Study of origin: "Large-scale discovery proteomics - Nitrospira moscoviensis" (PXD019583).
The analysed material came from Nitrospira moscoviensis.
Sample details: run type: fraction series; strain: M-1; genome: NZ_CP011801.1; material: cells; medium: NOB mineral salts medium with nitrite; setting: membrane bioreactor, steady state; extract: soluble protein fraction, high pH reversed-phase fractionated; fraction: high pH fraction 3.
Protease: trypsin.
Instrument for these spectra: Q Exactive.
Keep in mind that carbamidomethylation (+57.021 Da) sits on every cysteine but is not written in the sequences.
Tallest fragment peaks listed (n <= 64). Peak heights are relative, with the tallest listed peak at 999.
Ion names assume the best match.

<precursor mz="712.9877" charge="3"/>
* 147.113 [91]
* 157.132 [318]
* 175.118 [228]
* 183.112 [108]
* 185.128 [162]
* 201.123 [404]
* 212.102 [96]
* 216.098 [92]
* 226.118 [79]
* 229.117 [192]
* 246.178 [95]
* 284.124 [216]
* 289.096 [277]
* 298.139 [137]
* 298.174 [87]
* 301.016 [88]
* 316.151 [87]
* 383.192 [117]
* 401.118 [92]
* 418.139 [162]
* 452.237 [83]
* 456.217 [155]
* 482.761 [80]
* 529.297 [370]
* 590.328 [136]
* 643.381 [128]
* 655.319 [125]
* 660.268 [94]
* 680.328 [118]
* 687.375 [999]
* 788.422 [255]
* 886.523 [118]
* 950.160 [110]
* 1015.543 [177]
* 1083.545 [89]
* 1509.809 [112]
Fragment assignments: 175.118 = y1 | 590.328 = y5 | 687.375 = y6 | 788.422 = y7 | 1015.543 = y9 | 289.096 = b2 | 418.139 = b3 | 660.268 = b5 | 401.118 = b3-NH3
Candidates: {"CQELEEM[Oxidation]DANLTPSSLQR": 0.90}
Calculated mass: 2135.9463 Da
Explained intensity: 39%
Backbone bonds with an ion: 8 of 17
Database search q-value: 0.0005
Residues whose order the peaks leave open: C1-Q2, L4-E5, E6-A9, N10-L11, S14-Q17